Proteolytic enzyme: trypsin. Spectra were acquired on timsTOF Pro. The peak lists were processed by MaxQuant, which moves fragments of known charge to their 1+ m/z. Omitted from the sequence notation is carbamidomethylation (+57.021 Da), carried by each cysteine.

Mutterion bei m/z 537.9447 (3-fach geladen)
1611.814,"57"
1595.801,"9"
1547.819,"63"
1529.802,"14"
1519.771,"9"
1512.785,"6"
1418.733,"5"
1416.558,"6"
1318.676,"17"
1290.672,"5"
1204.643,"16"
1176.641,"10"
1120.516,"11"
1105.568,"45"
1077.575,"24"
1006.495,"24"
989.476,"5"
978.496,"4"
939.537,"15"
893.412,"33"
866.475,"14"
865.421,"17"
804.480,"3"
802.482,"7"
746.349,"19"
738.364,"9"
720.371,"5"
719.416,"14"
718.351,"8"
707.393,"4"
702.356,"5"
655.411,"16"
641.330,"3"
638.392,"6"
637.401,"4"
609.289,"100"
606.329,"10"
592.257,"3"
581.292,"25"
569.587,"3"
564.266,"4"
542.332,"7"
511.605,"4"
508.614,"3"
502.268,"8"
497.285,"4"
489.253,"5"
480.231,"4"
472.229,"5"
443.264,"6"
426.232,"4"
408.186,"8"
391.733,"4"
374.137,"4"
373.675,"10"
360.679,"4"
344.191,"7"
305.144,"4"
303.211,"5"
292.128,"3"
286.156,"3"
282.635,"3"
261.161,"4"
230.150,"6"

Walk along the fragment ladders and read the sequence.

Given a precursor m/z of 537.9447 and a charge of 3+, the neutral mass equals 1610.812 Da.

The y-ion series, read from the C-terminus, with a start of 19.018 (water plus a proton):
y ion 408.186: +389.168 = a gap, not read here
y ion 606.329: +198.143 = tentatively V + V
y ion 719.416: +113.087 = L/I
y ion 866.475: +147.059 = F
What remains between the final y ion and the whole peptide (MH+)? 745.34 = a gap, not read here

Reading the b ions from the N-terminus, with a proton (1.007) as the start:
b2 286.156: +285.149 = a mass that would fit E + R, or V + W
b3 472.229: +186.073 = W
b4 609.289: +137.060 = H
b5 746.349: +137.060 = H
b6 893.412: +147.063 = F
b7 1006.495: +113.083 = L/I
b8 1105.568: +99.073 = V
b9 1204.643: +99.075 = V
b10 1318.676: +114.033 = N
Last b ion to whole peptide (MH+, less water): 275.13 = a mass that would fit F + Q, or K + M(+15.99)

Result: <285.149>WHHFLVVN<275.13>, incomplete where a mass is shown. L is written for L/I.

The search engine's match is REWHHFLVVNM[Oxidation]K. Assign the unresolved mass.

285.149 = RE (calculated 285.144)
275.13 = M[Oxidation]K (calculated 275.130)
The whole peptide comes to 1610.814 Da, against 1610.812 measured.

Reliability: firm
Annotation:
mz,ion
230.150,y2-CH4SO
261.161,int FL
286.156,b2
305.144,b4^2+
344.191,y3-CH4SO
373.675,b5^2+
408.186,y3
472.229,b3
497.285,int HFLV
502.268,y8^2+
542.332,y5-CH4SO
581.292,a4
592.257,b4-NH3
606.329,y5
609.289,b4
655.411,y6-CH4SO
718.351,a5
719.416,y6
746.349,b5
802.482,y7-CH4SO
865.421,a6
866.475,y7
893.412,b6
939.537,y8-CH4SO
989.476,b7-NH3
1006.495,b7
1077.575,a8
1105.568,b8
1176.641,a9
1204.643,b9
1318.676,b10
1611.814,p